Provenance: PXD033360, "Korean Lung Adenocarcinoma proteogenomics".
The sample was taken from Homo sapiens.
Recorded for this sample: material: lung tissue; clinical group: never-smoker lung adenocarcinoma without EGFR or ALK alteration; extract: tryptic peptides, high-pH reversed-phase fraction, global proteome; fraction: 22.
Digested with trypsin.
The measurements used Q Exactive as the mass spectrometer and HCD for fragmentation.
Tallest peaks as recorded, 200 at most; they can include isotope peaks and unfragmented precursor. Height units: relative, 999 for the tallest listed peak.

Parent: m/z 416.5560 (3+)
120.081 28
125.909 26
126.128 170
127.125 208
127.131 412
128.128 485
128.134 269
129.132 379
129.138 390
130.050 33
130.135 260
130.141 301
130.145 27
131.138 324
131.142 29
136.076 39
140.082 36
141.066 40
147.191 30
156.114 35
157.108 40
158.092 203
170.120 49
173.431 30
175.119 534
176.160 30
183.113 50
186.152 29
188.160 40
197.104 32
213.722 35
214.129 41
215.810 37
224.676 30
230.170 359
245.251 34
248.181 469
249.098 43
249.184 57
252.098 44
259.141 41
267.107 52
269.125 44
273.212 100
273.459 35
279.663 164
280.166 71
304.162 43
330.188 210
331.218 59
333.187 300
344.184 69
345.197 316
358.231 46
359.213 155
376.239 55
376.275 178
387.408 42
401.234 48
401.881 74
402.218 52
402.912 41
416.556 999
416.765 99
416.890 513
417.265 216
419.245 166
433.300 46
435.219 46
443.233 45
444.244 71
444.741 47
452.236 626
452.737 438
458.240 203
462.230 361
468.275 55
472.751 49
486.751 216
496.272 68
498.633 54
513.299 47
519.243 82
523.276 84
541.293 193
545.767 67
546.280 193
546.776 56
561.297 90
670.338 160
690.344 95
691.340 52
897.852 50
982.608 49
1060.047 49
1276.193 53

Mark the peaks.
175.119	y1 +R
333.187	y3 +GT
462.230	y4 +E
561.297	y5 +V
690.344	y6 +E
452.236	y8++ +GR
345.197	b1 +(tmt)-D
279.663	b3++ +GR
344.184	b4++ +E
458.240	b6++ +VE
486.751	b7++ +G
157.108	y1-H2O
158.092	y1-NH3
259.141	y2-NH3
443.233	y8-H2O++
541.293	b3-NH3
670.338	b4-NH3
416.556	parent+++
214.129	int(GR)
230.170	intact tag
126.128	tag reporter
127.125	tag reporter
127.131	tag reporter
128.128	tag reporter
128.134	tag reporter
129.132	tag reporter
129.138	tag reporter
130.135	tag reporter
130.141	tag reporter
130.145	tag reporter
131.138	tag reporter
131.142	tag reporter
280.166	b3++ isotope
416.890	parent+++ isotope
452.737	y8++ isotope

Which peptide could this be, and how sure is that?
(tmt)-DGREVEGTR
Confidence: 99%

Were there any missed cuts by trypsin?
Yes: after R3 (1 in all).

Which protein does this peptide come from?
Nidogen-1 (NID1, P14543), residues 902 to 910.